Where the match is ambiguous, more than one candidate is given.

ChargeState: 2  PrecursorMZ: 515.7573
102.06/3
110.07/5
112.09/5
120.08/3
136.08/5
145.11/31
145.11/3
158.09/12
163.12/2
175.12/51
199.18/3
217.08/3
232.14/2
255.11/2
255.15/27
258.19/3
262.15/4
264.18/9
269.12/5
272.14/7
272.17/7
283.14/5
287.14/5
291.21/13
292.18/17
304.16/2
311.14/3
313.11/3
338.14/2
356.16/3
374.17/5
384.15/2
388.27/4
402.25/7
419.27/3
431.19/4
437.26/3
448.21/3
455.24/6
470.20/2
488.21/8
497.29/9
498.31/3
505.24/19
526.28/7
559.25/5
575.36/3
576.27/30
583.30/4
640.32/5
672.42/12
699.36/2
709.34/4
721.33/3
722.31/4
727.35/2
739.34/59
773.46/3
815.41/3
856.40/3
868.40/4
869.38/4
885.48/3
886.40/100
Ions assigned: imm(E) = 102.06, imm(R-NH3) = 112.09, imm(F) = 120.08, imm(Y) = 136.08, intact tag = 145.11, y1-NH3+ = 158.09, y1+ = 175.12, int SE = 217.08, a1+ = 264.18, y2-NH3+ = 287.14, b1+ = 292.18, y2+ = 304.16, y3-NH3+ = 374.17, y4-NH3+ = 431.19, y4+ = 448.21, b2+ = 455.24, y5-NH3+ = 488.21, y5+ = 505.24, b3+ = 526.28, y6-NH3+ = 559.25, y6+ = 576.27, b4+ = 583.30, b5+ = 640.32, a6+ = 699.36, b6-H2O+ = 709.34, y7-H2O+ = 721.33, y7-NH3+ = 722.31, b6+ = 727.35, y7+ = 739.34, b7+ = 856.40
Likeliest peptide: [+144.1021]-FYAGGSER (high, 99%)
Modified residues: an iTRAQ 4-plex tag on the N-terminus; Chemical formula: C43[13C]3H67N12[15N]O14; Calculated mass: 1029.5001 Da; Matched intensity: 55%; Backbone bonds with an ion: 7 of 7; Protein match: NSFL1 cofactor p47 (Nsfl1c, Q9CZ44); Protein positions: 94-101

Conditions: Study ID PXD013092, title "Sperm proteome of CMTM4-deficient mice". Sampled organism(s): Mus musculus. Sample conditions: material: sperm; itraq mix: Cmtm4 knockout and wild type. Protease for the digest: trypsin. Measured on Q Exactive.